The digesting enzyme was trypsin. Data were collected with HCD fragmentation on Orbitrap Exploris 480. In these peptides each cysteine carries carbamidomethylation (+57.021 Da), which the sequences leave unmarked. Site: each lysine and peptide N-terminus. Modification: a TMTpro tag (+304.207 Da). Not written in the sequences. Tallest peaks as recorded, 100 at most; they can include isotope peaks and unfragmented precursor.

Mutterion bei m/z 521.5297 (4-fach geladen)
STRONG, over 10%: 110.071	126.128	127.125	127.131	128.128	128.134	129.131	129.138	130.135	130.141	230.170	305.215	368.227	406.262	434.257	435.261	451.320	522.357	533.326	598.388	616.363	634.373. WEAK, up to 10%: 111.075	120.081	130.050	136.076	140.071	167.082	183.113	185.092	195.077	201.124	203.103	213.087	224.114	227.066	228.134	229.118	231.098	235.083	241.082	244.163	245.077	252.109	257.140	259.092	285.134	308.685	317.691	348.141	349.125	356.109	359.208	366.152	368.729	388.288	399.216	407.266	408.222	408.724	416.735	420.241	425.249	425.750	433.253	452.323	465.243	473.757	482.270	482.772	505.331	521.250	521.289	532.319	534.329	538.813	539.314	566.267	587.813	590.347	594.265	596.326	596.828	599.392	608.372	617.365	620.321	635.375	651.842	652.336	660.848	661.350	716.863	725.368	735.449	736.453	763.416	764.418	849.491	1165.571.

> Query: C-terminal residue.
K, lysine.

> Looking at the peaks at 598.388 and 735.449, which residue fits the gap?
The spacing of 137.061 matches histidine (H), whose residue mass is 137.059.

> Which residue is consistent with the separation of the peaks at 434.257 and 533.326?
The gap is 99.069, which matches valine (V), residue mass 99.068.

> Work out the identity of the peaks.
451.320 y1 +K, 598.388 y2 +F, 735.449 y3 +H, 368.227 y3²⁺, 849.491 y4 +N, 425.249 y4²⁺, 482.270 y5²⁺ +N, 538.813 y6²⁺ +L, 596.326 y7²⁺ +D, 660.848 y8²⁺ +E, 725.368 y9²⁺ +E, 434.257 b1 +E, 533.326 b2 +V, 634.373 b3 +T, 763.416 b4 +E, 416.735 y4-NH3²⁺, 473.757 y5-NH3²⁺, 587.813 y7-NH3²⁺, 651.842 y8-H2O²⁺, 616.363 b3-H2O, 406.262 a1, 505.331 a2, 183.113 internal VT-H2O, 201.124 internal VT, 203.103 internal TE-CO, 213.087 internal TE-H2O, 224.114 internal NH-CO, 227.066 internal ED-H2O, 228.134 internal LN, 229.118 internal DL, 231.098 internal TE, 241.082 internal EE-H2O, 245.077 internal ED, 252.109 internal NH, 257.140 internal HF-CO, 259.092 internal EE, 285.134 internal HF, 366.152 internal NNH, 110.071 imm. H, 120.081 imm. F, 305.215 tag ion, 126.128 reporter ion, 127.125 reporter ion, 127.131 reporter ion, 128.128 reporter ion, 128.134 reporter ion, 129.131 reporter ion, 129.138 reporter ion, 130.135 reporter ion, 130.141 reporter ion, 111.075 imm. H M+1, 368.729 y3²⁺ M+1, 407.266 a1 M+1, 425.750 y4²⁺ M+1, 435.261 b1 M+1, 452.323 y1 M+1, 482.772 y5²⁺ M+1, 534.329 b2 M+1, 539.314 y6²⁺ M+1, 596.828 y7²⁺ M+1, 599.392 y2 M+1, 617.365 b3-H2O M+1, 635.375 b3 M+1, 661.350 y8²⁺ M+1, 736.453 y3 M+1, 764.418 b4 M+1

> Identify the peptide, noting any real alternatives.
EVTEEDLNNHFK
How sure: 99%

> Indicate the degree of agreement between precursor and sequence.
That is an error of +0.9 ppm, since the calculated m/z is 521.5292.

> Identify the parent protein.
3-hydroxyisobutyryl-CoA hydrolase, mitochondrial (HIBCH, Q6NVY1), residues 366 to 377.